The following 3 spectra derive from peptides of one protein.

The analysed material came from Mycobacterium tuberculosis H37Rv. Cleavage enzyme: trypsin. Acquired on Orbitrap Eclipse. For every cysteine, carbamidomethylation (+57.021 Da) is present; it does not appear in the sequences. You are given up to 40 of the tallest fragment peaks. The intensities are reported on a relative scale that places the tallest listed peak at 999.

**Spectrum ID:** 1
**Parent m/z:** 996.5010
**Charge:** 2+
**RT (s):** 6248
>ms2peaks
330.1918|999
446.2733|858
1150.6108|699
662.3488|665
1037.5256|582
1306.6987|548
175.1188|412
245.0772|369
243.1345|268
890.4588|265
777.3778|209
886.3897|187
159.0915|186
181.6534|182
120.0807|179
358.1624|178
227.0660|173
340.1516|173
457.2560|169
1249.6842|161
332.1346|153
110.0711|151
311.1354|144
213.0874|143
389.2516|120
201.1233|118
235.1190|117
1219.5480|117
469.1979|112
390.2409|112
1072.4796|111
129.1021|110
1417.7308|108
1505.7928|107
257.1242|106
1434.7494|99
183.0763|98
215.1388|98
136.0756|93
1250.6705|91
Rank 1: EDLEAQGVIFLDTDTGLR (very high)
Assigned peaks: immonium F at 120.0807; y1 at 175.1188; int LE-CO at 215.1388; b2-H2O at 227.0660; int LE at 243.1345; b2 at 245.0772; int AQG at 257.1242; b3-H2O at 340.1516; b3 at 358.1624; y4 at 446.2733; b4-H2O at 469.1979; y6 at 662.3488; y7 at 777.3778; y8 at 890.4588; y9 at 1037.5256; y10 at 1150.6108; y11 at 1249.6842; y12 at 1306.6987; y13-NH3 at 1417.7308; y13 at 1434.7494; y14 at 1505.7928

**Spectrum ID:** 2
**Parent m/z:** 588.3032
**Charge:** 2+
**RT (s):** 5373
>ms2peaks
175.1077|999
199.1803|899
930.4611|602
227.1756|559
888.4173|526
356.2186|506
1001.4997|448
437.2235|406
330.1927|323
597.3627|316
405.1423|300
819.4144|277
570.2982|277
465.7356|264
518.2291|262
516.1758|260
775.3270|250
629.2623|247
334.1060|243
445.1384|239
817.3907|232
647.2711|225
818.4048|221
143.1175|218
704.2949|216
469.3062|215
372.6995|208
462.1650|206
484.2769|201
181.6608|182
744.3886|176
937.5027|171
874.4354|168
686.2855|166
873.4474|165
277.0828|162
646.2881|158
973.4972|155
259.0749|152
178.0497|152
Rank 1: LIELQM(+15.99)EGAVG (very high)
Assigned peaks: y2 at 175.1077; a2 at 199.1803; b2 at 227.1756; int M(+15.99)EG at 334.1060; b3 at 356.2186; int QM(+15.99)E at 405.1423; int QM(+15.99)EG at 462.1650; b4 at 469.3062; int IELQ at 484.2769; int ELQM(+15.99) at 518.2291; b5 at 597.3627; b6 at 744.3886; b7 at 873.4474; b8 at 930.4611; b9-CH4SO at 937.5027; a9 at 973.4972; b9 at 1001.4997

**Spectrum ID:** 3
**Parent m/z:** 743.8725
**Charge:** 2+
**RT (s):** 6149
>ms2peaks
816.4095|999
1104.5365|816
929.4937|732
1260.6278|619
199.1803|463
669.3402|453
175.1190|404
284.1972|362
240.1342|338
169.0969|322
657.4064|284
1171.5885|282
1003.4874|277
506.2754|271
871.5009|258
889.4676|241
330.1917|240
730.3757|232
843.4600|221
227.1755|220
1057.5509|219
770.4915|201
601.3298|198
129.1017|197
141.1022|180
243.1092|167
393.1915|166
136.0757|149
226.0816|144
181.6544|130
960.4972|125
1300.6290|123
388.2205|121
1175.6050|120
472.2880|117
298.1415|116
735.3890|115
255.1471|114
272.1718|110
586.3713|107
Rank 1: VSENQLFYLMSR (very high)
Assigned peaks: immonium Y at 136.0757; b2-H2O at 169.0969; y1 at 175.1190; b3-H2O at 298.1415; y3 at 393.1915; y4 at 506.2754; y5 at 669.3402; y6 at 816.4095; y7 at 929.4937; y8 at 1057.5509; y9 at 1171.5885; y10 at 1300.6290
Likely interfering peptide: LLGVTCLEELSPR/2 at m/z 743.90, with b2 at 227.1755; y2 at 272.1718; b3 at 284.1972; y4 at 472.2880; y5 at 601.3298; y6 at 730.3757; y7 at 843.4600; y8 at 1003.4874; y9 at 1104.5365; y11 at 1260.6278

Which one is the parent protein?
Iron-sulfur cluster assembly SufBD family protein Rv1461 (Rv1461, P9WFP7).

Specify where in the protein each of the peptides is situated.
EDLEAQGVIFLDTDTGLR (156-173), VSENQLFYLMSR (791-802), LIELQMEGAVG (836-846).

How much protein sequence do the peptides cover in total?
5%, that is 41 of 846 residues.